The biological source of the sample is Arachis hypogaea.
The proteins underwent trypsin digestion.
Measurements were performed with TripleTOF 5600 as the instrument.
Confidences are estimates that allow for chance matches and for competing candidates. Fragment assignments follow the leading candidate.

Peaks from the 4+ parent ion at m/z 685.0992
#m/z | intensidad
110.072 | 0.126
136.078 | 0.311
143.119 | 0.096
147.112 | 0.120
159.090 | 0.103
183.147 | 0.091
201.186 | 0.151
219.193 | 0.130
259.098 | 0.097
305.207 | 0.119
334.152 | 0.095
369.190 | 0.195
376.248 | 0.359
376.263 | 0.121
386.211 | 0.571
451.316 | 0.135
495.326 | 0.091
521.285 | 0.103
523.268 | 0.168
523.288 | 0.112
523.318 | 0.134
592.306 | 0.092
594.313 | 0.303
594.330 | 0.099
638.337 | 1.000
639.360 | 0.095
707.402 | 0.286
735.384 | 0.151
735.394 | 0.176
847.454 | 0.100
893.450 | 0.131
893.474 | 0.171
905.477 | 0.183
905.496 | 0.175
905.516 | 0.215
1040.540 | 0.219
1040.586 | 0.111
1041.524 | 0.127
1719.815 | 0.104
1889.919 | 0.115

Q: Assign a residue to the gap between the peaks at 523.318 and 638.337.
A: A gap of 115.019 fits aspartate (D), residue mass 115.027.

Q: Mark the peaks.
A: 110.072 -> imm. H, 136.078 -> imm. Y, 159.090 -> imm. W, 334.152 -> internal FW, 369.190 -> y4-NH3, 376.248 -> b1, 386.211 -> y4, 495.326 -> a2, 523.268 -> y5, 523.318 -> b2, 594.313 -> y6, 638.337 -> b3, 707.402 -> y7, 735.394 -> b4, 893.474 -> y8, 905.496 -> b6, 1040.540 -> y9, 1041.524 -> y19-H2O++, 1719.815 -> y15, 1889.919 -> y17

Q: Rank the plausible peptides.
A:
- (+304.21)-AFDPLGISDYNSIFWIAHPGGR, probability 99%

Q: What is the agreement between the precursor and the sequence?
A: theoretical_mz=685.1064; error=-10.6 ppm.